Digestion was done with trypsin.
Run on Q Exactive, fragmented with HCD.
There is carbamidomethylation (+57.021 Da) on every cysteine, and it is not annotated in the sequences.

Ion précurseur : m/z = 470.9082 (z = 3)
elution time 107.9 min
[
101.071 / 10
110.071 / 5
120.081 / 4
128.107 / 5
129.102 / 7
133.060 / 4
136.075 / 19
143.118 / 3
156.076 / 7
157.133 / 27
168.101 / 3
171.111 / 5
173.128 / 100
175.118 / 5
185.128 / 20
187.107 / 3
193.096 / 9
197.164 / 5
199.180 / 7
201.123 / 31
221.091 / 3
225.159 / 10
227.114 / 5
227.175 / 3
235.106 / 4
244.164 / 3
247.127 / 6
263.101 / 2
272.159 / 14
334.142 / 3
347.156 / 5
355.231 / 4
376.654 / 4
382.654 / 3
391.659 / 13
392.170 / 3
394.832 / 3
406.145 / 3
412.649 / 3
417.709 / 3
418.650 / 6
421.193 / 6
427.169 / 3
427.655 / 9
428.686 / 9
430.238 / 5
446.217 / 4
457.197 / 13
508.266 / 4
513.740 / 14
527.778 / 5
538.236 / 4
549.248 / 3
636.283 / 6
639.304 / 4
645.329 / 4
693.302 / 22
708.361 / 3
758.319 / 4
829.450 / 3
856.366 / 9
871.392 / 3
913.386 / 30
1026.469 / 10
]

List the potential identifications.
TVAIIGYGSQGHAH, 99%

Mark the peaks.
immonium Q (101.071); immonium H (110.071); immonium Y (136.075); int. VA-CO (143.118); y1 (156.076); int. AI-CO (157.133); int. VA (171.111); a2 (173.128); int. AI (185.128); int. GY-CO (193.096); int. II-CO (199.180); b2 (201.123); int. GY (221.091); y2 (227.114); int. II (227.175); a3 (244.164); b3 (272.159); y7(2+) (347.156); int. AIIG (355.231); y4 (421.193); y8(2+) (428.686); y9(2+) (457.197); y10(2+) (513.740); y5 (549.248); y6 (636.283); y7 (693.302); y8 (856.366); y9 (913.386); y10 (1026.469)

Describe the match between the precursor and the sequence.
The error is -1.7 ppm relative to the theoretical m/z of 470.9090.